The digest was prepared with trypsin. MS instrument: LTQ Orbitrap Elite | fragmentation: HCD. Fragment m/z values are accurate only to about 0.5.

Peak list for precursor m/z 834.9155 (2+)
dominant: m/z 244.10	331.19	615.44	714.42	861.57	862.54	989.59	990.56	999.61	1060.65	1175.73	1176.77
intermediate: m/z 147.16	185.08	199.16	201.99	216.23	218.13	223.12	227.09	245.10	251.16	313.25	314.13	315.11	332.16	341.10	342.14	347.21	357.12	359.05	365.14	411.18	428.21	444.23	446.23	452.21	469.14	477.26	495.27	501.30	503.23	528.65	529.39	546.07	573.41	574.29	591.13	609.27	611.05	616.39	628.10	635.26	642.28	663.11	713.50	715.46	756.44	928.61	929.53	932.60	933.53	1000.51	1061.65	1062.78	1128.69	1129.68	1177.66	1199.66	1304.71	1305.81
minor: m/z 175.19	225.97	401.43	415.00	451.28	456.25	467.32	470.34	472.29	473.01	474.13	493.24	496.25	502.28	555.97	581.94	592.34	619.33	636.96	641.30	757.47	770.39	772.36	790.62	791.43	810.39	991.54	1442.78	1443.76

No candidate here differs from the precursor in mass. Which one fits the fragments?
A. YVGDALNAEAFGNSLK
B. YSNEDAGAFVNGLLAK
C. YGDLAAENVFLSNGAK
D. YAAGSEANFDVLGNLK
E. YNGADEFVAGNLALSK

Option B, YSNEDAGAFVNGLLAK. Matched b and y ion counts: 6 for A, 17 for B, 5 for C, 2 for D and 2 for E.

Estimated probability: 99%
Peak labels:
147.16 → y1
218.13 → y2
223.12 → a2
251.16 → b2
313.25 → y3-H2O
331.19 → y3
347.21 → b3-H2O
365.14 → b3
444.23 → y4
477.26 → b4-NH3
501.30 → y5
502.28 → y5 M+1
591.13 → b5-H2O
609.27 → b5
615.44 → y6
616.39 → y6 M+1
714.42 → y7
715.46 → y7 M+1
861.57 → y8
932.60 → y9
933.53 → y9 M+1
989.59 → y10
990.56 → y10 M+1
1060.65 → y11
1061.65 → y11 M+1
1175.73 → y12
1176.77 → y12 M+1
1304.71 → y13
1305.81 → y13 M+1